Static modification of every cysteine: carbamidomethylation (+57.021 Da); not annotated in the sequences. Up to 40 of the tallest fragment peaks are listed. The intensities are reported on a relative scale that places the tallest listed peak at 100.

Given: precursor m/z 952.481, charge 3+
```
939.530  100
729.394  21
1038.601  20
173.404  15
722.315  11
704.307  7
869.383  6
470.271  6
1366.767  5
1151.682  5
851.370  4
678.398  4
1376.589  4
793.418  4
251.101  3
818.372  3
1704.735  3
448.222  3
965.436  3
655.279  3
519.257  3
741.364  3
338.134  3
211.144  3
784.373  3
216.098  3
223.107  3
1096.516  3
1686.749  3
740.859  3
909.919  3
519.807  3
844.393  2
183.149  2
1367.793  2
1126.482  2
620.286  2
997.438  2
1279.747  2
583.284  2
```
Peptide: SYSPTWFTYNELSQLVPLPLAWDK
Match confidence: 99%
Formula: C137H195N29O38
Monoisotopic mass: 2854.4218 Da
Intensity explained: 81%
Cleavages seen: 13 of 23
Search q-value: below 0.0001
Taxon: Ferrimicrobium acidiphilum
Order not shown by the fragments: S1-Y2, P4-W6, T8-E11, P17-L18, P19-L20, W22-K24
Marked peaks: int PL-CO = 183.149; int PL = 211.144; y3-NH3++ = 216.098; a2 = 223.107; b2 = 251.101; b3 = 338.134; y3 = 448.222; y8++ = 470.271; y4 = 519.257; y9++ = 519.807; int PLAWD = 583.284; int PLPLAW = 678.398; b6-H2O = 704.307; b6 = 722.315; y6 = 729.394; b7-H2O = 851.370; b7 = 869.383; y8 = 939.530; y9 = 1038.601; y10 = 1151.682; y11 = 1279.747; y12 = 1366.767; b11 = 1376.589; b14-H2O = 1686.749; b14 = 1704.735

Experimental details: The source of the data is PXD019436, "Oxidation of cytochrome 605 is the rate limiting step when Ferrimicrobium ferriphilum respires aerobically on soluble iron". Sample species: Ferrimicrobium acidiphilum DSM 19497. Sample conditions: strain: DSM 19497; material: cells. The digesting enzyme was trypsin. MS instrument: Orbitrap Fusion | fragmentation: HCD.